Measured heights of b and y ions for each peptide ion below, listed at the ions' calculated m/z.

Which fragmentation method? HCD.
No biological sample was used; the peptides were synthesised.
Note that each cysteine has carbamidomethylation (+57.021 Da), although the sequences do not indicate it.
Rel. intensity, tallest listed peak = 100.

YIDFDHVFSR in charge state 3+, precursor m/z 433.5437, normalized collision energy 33
175.119	26	y1
262.151	22	y2
277.155	7	b2
323.177	97	y5^2+
380.690	44	y6^2+
409.219	100	y3
454.225	40	y7^2+
508.288	88	y4
511.738	83	y8^2+
568.280	16	y9^2+
645.347	46	y5
760.374	31	y6
907.442	8	y7
1022.469	9	y8

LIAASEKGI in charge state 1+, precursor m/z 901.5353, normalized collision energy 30
227.175	26	b2
298.213	58	b3
317.218	100	y3
369.250	27	b4
446.261	25	y4
456.282	14	b5
533.293	41	y5
585.324	28	b6
604.330	28	y6
675.367	48	y7
713.419	23	b7
770.441	51	b8
788.451	14	y8

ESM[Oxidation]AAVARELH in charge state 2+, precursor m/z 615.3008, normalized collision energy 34
156.077	100	y1
217.082	6	b2
269.161	14	y2
362.709	3	y6^2+
364.117	13	b3
398.227	4	y7^2+
433.746	6	y8^2+
435.154	5	b4
506.192	4	b5
507.263	11	y9^2+
550.779	9	y10^2+
554.305	11	y4
625.342	47	y5
724.410	53	y6
795.447	55	y7
832.398	2	b8
866.484	48	y8
961.441	7	b9
1013.520	3	y9
1074.525	11	b10

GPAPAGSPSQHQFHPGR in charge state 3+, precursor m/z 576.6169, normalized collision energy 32
155.081	46	b2
175.119	6	y1
226.119	27	b3
329.193	27	y3
439.723	5	y7^2+
466.252	13	y4
558.265	2	b12^2+
595.794	35	y10^2+
613.320	10	y5
639.310	10	y11^2+
667.821	42	y12^2+
703.340	36	y13^2+
741.379	8	y6
751.866	100	y14^2+
787.385	25	y15^2+
878.438	10	y7
1190.581	8	y10

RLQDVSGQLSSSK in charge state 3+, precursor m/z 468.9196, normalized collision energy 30
147.113	7	y1
234.145	6	y2
257.143	4	b4^2+
270.192	10	b2
321.177	10	y3
325.179	1	y6^2+
350.193	9	b6^2+
398.251	12	b3
408.209	27	y4
513.278	100	b4
521.293	30	y5
612.346	27	b5
649.352	7	y6
699.378	10	b6
706.373	21	y7
756.400	14	b7
793.405	41	y8
884.458	12	b8

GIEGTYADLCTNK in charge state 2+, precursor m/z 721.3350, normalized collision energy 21
147.113	7	y1
171.113	80	b2
261.156	14	y2
300.155	32	b3
357.177	11	b4
362.203	23	y3
458.225	39	b5
492.726	5	y8^2+
522.234	39	y4
543.250	5	y9^2+
571.761	5	y10^2+
621.288	23	b6
635.318	25	y5
636.282	100	y11^2+
692.325	16	b7
692.824	5	y12^2+
750.345	68	y6
807.352	9	b8
821.382	100	y7
920.436	11	b9
984.445	98	y8
1080.467	7	b10
1085.493	27	y9
1142.515	80	y10
1181.514	2	b11
1271.557	34	y11
1295.557	2	b12